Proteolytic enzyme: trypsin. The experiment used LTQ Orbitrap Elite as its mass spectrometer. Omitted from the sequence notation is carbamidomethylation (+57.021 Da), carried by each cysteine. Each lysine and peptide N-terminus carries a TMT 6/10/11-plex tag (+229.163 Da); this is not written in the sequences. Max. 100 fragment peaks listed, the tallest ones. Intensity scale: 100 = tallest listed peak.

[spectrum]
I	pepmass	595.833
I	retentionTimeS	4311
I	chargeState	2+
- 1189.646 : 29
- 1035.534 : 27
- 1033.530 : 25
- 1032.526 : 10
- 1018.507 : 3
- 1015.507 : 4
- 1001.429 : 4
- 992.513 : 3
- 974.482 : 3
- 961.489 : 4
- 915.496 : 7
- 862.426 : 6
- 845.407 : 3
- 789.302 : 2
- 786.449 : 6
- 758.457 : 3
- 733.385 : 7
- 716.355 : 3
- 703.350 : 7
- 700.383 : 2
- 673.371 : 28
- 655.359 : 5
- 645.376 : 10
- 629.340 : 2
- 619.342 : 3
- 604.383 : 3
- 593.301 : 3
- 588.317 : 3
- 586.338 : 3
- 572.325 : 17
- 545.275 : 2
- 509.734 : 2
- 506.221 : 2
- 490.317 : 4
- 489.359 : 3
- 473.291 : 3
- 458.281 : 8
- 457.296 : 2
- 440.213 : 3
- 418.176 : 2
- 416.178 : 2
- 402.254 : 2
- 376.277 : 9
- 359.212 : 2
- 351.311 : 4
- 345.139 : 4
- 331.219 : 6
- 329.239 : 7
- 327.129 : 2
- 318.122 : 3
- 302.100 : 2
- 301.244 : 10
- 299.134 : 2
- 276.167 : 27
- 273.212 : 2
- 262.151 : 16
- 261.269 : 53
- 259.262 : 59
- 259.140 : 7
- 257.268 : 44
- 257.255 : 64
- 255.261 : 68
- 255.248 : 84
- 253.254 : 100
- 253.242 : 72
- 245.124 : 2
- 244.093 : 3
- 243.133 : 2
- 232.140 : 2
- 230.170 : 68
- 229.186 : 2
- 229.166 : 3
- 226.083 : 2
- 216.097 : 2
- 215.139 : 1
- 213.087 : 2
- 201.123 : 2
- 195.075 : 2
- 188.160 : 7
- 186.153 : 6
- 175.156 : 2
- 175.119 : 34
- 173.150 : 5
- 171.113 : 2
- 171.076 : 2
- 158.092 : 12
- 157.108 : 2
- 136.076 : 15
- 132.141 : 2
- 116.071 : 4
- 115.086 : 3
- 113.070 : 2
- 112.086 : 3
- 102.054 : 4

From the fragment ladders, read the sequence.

With a charge of 2+, the precursor at m/z 595.833 amounts to 1189.651 Da as a neutral molecule.

y ions: C-terminus first, starting mass water plus a proton (19.018):
y1 175.119: +156.101 = R
y2 276.167: +101.048 = T
y? 619.342: +343.175 = a gap (residues unknown)
y? 733.385: +114.043 = N
y? 862.426: +129.041 = E
From the final y ion to the whole peptide (MH+): 328.23 = V with the terminal +229.16

We read the b series from the N-terminus, starting from a proton (1.007):
b1 329.239: +328.232 = V with the terminal +229.16
b2 458.281: +129.042 = E
b3 572.325: +114.044 = N
b4 673.371: +101.046 = T
b5 786.449: +113.078 = L/I
b6 915.496: +129.047 = E
Gap from the last b ion to MH+ - H2O: 257.15 = a gap consistent with R + T

So the match is VENTLETR, and its mass works out to 1189.651 Da. The steps do not tell L from I, so the letters chosen there are not shown by the ladders.

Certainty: confident, 99%
Fragment annotation:
| m/z | ion |
|---|---|
| 102.054 | E immonium |
| 112.086 | R-NH3 immonium |
| 157.108 | y1-H2O |
| 158.092 | y1-NH3 |
| 175.119 | y1 |
| 230.170 | intact tag |
| 259.140 | y2-NH3 |
| 276.167 | y2 |
| 301.244 | a1 |
| 329.239 | b1 |
| 458.281 | b2 |
| 572.325 | b3 |
| 619.342 | y5 |
| 645.376 | a4 |
| 655.359 | b4-H2O |
| 673.371 | b4 |
| 716.355 | y6-NH3 |
| 733.385 | y6 |
| 758.457 | a5 |
| 786.449 | b5 |
| 845.407 | y7-NH3 |
| 862.426 | y7 |
| 915.496 | b6 |